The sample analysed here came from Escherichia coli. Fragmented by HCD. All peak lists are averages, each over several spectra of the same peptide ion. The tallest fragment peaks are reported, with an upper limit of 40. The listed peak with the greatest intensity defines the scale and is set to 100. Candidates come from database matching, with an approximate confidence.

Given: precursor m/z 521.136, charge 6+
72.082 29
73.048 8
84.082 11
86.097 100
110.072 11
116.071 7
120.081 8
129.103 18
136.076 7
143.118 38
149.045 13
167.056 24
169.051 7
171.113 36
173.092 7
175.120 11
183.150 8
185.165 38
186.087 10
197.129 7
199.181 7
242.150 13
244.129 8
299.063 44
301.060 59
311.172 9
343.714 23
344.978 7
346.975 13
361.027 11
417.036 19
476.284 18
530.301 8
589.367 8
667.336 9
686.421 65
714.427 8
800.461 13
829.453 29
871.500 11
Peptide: TLAPFLSWLVPARVLAVELFPDPLTVTR
Chance of being right: 60%
Competing matches: none
Fragment annotation:
immonium V	72.08
immonium L/I	86.10
immonium F	120.08
y1	175.12
b2-H2O	197.13
y6++	343.71
y4	476.28
b5	530.30
y5	589.37
y6	686.42